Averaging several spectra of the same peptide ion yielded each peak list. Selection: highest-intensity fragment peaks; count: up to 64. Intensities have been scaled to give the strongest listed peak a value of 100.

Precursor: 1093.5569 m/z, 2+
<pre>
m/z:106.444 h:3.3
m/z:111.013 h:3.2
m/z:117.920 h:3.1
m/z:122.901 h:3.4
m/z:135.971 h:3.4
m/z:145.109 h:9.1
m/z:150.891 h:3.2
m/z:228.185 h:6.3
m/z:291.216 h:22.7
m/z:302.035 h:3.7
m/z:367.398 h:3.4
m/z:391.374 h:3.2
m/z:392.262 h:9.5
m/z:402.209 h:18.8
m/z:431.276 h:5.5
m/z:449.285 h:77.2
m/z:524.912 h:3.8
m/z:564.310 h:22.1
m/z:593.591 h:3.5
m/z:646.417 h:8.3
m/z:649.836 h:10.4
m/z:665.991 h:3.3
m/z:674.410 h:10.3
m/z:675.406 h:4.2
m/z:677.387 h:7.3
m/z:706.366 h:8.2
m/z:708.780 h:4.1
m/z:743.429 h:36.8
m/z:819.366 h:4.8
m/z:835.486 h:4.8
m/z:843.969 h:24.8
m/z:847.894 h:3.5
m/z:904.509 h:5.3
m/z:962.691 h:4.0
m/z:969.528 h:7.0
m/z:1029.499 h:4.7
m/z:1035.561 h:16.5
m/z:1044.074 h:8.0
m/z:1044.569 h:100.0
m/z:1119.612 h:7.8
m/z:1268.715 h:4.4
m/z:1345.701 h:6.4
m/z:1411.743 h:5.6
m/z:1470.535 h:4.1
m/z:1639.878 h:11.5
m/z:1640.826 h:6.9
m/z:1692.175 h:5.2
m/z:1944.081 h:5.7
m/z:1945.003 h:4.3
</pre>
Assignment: (itraq4)-AADK(itraq4)S(ph)PESQNLIDGTK(itraq4)
Match confidence: firm
Modified residues: an iTRAQ 4-plex tag on the N-terminus, an iTRAQ 4-plex tag on K4, phosphorylation on S5 and an iTRAQ 4-plex tag on K16
Calculated monoisotopic mass: 2185.0993 Da
Matched intensity: 77%
Cleavages seen: 10 of 15
From protein: Zinc finger protein 532 (Znf532, Q6NXK2)
Order taken from the database: A1-D3, P6-E7, S8-Q9, N10-L11
Fragment ions: 145.109 = intact tag, 291.216 = y(1), 392.262 = y(2), 402.209 = b(3), 431.276 = y(3)-H2O, 449.285 = y(3), 564.310 = y(4), 646.417 = a(4), 649.836 = b(10)-H3PO4 2+, 674.410 = b(4), 675.406 = b(4) isotope, 677.387 = y(5), 706.366 = b(11)-H3PO4 2+, 743.429 = b(5)-H3PO4, 843.969 = y(13)-H3PO4 2+, 904.509 = y(7), 969.528 = b(7)-H3PO4, 1044.569 = prec-H3PO4 2+, 1119.612 = y(9), 1345.701 = y(11), 1411.743 = b(11)-H3PO4, 1639.878 = b(13)-H3PO4

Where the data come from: The sample was taken from Mus musculus. Fragmentation | HCD.